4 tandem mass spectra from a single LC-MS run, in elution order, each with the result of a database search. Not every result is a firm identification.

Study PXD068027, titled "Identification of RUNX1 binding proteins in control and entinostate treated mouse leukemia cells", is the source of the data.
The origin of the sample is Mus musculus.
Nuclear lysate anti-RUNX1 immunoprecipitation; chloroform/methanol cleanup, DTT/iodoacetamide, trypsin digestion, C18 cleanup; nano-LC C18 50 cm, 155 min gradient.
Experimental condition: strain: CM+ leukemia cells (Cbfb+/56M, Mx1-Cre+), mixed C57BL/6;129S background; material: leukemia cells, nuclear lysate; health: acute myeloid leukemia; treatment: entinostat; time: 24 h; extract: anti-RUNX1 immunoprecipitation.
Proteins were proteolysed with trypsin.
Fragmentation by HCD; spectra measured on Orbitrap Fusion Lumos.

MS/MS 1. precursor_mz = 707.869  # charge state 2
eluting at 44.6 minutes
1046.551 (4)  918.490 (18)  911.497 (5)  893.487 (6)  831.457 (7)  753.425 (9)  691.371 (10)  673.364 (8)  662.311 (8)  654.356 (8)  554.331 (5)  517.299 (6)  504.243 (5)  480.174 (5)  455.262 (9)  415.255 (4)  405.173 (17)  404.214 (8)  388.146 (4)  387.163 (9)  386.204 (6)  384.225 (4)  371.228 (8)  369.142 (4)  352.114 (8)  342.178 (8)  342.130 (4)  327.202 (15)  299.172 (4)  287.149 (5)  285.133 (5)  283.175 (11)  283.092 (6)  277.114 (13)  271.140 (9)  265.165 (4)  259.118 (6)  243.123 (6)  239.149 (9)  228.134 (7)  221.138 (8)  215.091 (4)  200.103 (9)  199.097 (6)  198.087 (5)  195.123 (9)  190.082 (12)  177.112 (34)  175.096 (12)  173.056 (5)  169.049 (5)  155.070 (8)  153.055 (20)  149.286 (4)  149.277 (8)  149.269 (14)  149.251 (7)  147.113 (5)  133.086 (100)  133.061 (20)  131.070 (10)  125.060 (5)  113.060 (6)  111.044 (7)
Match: AQAALQAVSAVQSGN
Match confidence: secure
Elemental formula: C58H99N19O22 | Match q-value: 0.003 | Residues whose order the peaks leave open: A1-Q2, Q6-A7, S9-A10
Explained peaks: 133.06 (y1), 173.06 (y2-NH3), 190.08 (y2), 200.10 (b2), 271.14 (b3), 277.11 (y3), 299.17 (int. QAV), 342.18 (b4), 384.23 (int. QAAL), 386.20 (int. QAVS), 387.16 (y4-H2O), 388.15 (y4-NH3), 405.17 (y4), 455.26 (b5), 504.24 (y5), 654.36 (b7), 662.31 (y7), 753.43 (b8), 893.49 (b10-H2O), 911.50 (b10)

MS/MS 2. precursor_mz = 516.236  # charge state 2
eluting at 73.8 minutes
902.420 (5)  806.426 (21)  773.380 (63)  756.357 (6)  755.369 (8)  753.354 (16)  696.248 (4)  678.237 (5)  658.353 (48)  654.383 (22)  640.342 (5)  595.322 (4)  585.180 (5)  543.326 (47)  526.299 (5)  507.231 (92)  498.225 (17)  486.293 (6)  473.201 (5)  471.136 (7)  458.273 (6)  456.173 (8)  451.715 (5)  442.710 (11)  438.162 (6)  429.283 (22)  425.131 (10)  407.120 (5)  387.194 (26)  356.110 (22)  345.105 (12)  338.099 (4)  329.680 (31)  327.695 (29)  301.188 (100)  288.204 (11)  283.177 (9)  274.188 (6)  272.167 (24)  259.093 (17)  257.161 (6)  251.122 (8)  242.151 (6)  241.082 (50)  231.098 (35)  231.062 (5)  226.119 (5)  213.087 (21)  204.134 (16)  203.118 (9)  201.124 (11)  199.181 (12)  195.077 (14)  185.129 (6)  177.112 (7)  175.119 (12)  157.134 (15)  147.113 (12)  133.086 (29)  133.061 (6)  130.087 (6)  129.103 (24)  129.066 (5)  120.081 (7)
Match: EEDN[+0.9840]NKPGK
Match confidence: secure
Elemental formula: C41H66N12O19 | Residues whose order the peaks leave open: none
Explained peaks: 129.10 (y1-H2O), 130.09 (y1-NH3), 147.11 (y1), 204.13 (y2), 231.06 (int. DN[+0.9840]), 231.10 (a2), 241.08 (b2-H2O), 259.09 (b2), 272.17 (y5++), 283.18 (y3-H2O), 301.19 (y3), 329.68 (y6++), 345.11 (int. DN[+0.9840]N), 356.11 (b3-H2O), 387.19 (y7++), 429.28 (y4), 442.71 (y8-H2O++), 451.72 (y8++), 471.14 (b4-H2O), 473.20 (int. DN[+0.9840]NK), 507.23 (prec-H2O++), 526.30 (y5-NH3), 543.33 (y5), 585.18 (b5-H2O), 658.35 (y6), 755.37 (y7-H2O), 756.36 (y7-NH3), 773.38 (y7), 902.42 (y8)

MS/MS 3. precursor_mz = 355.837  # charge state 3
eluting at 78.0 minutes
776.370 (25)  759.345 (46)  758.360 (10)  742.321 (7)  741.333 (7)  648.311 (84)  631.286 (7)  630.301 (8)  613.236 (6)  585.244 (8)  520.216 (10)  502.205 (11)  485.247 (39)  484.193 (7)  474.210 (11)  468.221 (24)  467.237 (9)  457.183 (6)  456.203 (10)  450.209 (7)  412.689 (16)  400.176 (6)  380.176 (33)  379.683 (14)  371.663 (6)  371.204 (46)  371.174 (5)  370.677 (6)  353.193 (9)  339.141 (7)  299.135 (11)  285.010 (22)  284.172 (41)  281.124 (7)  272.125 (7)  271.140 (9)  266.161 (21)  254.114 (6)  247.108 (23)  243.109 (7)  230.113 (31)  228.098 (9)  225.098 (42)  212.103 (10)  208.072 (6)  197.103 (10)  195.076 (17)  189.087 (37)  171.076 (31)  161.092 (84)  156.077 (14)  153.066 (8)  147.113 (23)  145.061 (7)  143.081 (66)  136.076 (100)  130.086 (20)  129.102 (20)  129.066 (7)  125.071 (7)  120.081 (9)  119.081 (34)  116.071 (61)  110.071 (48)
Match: TSTQYNSHK
Match confidence: secure
Elemental formula: C44H68N14O17 | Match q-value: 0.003 | Residues whose order the peaks leave open: T1-S2
Explained peaks: 110.07 (immonium H), 129.10 (y1-H2O), 130.09 (y1-NH3), 136.08 (immonium Y), 147.11 (y1), 161.09 (a2), 171.08 (b2-H2O), 189.09 (b2), 197.10 (int. SH-CO), 212.10 (int. TQ-H2O), 225.10 (int. SH), 230.11 (int. TQ), 266.16 (y2-H2O), 272.13 (b3-H2O), 284.17 (y2), 339.14 (int. NSH), 353.19 (y3-H2O), 371.20 (y3), 379.68 (y6-H2O++), 380.18 (y6-NH3++), 467.24 (y4-H2O), 468.22 (y4-NH3), 474.21 (y8-NH3++), 485.25 (y4), 502.21 (int. YNSH), 630.30 (y5-H2O), 631.29 (y5-NH3), 648.31 (y5), 758.36 (y6-H2O), 759.35 (y6-NH3), 776.37 (y6)

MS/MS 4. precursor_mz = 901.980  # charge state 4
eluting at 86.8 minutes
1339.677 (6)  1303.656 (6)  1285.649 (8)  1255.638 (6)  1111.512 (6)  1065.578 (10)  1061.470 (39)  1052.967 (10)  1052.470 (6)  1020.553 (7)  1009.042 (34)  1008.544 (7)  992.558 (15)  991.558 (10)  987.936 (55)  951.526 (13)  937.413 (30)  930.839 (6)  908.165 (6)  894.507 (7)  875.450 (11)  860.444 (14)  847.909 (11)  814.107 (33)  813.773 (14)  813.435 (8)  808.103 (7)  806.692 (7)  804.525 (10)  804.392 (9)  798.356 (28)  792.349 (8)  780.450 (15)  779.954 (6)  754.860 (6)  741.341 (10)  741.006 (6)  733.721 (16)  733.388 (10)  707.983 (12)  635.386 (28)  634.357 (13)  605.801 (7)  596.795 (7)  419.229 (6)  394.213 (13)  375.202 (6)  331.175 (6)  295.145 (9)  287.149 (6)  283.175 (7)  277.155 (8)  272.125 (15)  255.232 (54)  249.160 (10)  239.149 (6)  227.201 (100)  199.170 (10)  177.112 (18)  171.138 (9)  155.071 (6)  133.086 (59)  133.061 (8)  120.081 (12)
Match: unknown